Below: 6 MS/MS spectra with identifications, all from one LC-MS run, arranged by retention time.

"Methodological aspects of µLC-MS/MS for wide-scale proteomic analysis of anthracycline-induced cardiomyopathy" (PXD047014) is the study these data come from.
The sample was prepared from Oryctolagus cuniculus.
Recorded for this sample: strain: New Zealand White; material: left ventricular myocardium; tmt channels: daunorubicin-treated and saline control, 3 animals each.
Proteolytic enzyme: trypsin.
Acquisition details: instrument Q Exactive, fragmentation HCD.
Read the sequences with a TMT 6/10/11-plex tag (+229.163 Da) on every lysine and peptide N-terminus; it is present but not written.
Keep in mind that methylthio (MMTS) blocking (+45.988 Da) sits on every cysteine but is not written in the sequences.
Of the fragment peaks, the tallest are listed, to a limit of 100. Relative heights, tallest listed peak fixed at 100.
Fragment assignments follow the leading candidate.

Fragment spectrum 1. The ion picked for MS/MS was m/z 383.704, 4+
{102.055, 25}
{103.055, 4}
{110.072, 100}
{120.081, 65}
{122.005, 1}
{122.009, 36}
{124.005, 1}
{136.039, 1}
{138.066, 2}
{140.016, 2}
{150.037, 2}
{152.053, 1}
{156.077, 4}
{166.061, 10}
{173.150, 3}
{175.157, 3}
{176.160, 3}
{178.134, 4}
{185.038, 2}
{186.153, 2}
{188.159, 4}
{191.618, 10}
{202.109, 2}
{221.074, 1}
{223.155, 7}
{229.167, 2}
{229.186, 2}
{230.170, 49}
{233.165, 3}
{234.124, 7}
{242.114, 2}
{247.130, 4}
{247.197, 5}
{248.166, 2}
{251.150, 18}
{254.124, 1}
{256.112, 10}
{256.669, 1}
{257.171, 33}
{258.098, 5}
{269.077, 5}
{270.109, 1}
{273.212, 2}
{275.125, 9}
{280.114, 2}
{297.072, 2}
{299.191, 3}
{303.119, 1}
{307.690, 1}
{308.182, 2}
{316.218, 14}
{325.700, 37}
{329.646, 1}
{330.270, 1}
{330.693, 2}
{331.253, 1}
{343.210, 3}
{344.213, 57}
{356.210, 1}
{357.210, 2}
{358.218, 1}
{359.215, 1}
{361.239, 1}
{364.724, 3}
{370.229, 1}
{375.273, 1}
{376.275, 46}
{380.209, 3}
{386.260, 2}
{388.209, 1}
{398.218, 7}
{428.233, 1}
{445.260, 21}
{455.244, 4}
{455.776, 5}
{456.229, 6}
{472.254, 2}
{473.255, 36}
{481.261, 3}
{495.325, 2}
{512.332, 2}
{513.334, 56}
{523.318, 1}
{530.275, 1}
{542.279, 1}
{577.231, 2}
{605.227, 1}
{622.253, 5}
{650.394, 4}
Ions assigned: y1 +K = 376.275 | y2 +H = 513.334 | y2++ = 257.171 | y3 +H = 650.394 | y3++ = 325.700 | y5++ +FL = 455.776 | y6++ +C = 530.275 | b1 +N = 344.213 | b2 +E = 473.255 | b3 +C = 622.253 | y2-H2O = 495.325 | b2-H2O = 455.244 | b2-NH3 = 456.229 | b3-NH3 = 605.227 | a1 = 316.218 | a2 = 445.260 | LH-CO internal = 223.155 | HH-CO internal = 247.130 | LH internal = 251.150 | CF-CO internal = 269.077 | HH internal = 275.125 | CF internal = 297.072 | LHH internal = 388.209 | FLH internal = 398.218 | imm(E) = 102.055 | imm(H) = 110.072 | imm(F) = 120.081 | whole tag = 230.170
First choice: NECFLHHK
Conf.: firm

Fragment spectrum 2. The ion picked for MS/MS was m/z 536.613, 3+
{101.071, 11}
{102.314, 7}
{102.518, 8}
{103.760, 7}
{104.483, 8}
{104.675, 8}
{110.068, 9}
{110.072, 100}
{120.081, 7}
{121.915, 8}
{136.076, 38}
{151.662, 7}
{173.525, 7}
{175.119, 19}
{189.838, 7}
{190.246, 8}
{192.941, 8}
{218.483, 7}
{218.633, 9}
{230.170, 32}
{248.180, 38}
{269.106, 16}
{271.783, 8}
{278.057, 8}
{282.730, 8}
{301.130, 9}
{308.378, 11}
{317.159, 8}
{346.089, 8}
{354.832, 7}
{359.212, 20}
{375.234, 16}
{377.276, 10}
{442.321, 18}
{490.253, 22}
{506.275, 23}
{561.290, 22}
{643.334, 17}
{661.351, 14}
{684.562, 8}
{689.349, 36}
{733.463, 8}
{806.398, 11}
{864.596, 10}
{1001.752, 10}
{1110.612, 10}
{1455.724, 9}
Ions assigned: y1 +R = 175.119 | y3 +SL = 375.234 | y4 +M = 506.275 | y5 +H = 643.334 | y6 +Y = 806.398 | b1 +E = 359.212 | b2 +M = 490.253 | b3 +A = 561.290 | b4 +Q = 689.349 | a4 = 661.351 | HM internal = 269.106 | YH internal = 301.130 | imm(Q) = 101.071 | imm(H) = 110.072 | imm(Y) = 136.076 | whole tag = 230.170
First choice: EMAQLYHMSLR
Conf.: firm

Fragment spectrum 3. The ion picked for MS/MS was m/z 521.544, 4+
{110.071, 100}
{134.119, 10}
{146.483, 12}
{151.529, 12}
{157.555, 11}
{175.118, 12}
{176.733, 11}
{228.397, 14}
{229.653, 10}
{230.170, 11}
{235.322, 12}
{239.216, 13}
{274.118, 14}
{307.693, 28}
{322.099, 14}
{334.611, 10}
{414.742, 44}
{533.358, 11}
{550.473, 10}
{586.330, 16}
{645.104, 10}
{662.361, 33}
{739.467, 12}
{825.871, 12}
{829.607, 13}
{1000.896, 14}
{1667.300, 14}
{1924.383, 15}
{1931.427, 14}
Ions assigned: y1 +R = 175.118 | y5 = 662.361 | b3++ +RLD = 307.693 | b5++ +VD = 414.742 | b8++ +ITE = 586.330 | SW internal = 274.118 | imm(H) = 110.071 | whole tag = 230.170
First choice: RLDVDITELHSWITR
Conf.: good

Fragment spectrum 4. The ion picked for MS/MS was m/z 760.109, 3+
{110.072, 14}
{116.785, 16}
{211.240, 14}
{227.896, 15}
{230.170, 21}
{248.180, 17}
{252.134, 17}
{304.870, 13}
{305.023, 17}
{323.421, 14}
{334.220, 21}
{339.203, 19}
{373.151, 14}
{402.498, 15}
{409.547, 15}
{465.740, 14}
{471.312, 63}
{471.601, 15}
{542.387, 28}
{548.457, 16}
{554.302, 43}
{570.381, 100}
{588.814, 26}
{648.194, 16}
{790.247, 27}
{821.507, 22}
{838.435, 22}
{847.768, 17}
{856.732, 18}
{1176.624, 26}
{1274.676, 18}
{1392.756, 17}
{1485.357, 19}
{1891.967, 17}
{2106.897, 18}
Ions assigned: y5 = 554.302 | y7 +FH = 838.435 | y10 +PLQ = 1176.624 | y10++ = 588.814 | b2 +LQ = 471.312 | b3 +V = 570.381 | b6 +PPG = 821.507 | a3 = 542.387 | PPG internal = 252.134 | PLQ internal = 339.203 | imm(H) = 110.072 | whole tag = 230.170
First choice: LQVPPGLAPPLQFHPQGPR
Conf.: good

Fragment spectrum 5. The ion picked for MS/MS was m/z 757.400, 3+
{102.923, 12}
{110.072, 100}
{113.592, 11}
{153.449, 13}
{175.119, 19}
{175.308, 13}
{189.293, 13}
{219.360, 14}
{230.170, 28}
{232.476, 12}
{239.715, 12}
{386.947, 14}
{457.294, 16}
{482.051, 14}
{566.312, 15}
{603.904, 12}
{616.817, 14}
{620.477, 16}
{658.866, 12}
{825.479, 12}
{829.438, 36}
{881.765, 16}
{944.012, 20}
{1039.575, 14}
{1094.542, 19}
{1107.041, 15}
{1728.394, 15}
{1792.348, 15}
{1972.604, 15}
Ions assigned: y1 +R = 175.119 | y4 +MFI = 566.312 | y8 = 1094.542 | b2 +LN = 457.294 | b5 +WGE = 829.438 | b7 +PL = 1039.575 | imm(H) = 110.072 | whole tag = 230.170
First choice: LNWGEPLHWNLDMFIR
Conf.: good

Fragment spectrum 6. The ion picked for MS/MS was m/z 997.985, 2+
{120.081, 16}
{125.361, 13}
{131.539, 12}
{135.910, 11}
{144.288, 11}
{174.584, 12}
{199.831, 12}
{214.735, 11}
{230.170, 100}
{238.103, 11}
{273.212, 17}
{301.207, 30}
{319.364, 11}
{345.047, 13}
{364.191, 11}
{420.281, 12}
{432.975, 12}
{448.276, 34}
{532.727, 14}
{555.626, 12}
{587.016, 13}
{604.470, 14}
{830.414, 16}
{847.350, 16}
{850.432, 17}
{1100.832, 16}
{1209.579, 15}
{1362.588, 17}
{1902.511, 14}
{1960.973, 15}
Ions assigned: b1 +A = 301.207 | b2 +F = 448.276 | b5 +WSE = 850.432 | b8 +MVE = 1209.579 | a1 = 273.212 | a2 = 420.281 | imm(F) = 120.081 | whole tag = 230.170
First choice: AFWSEMVECFNK
Conf.: good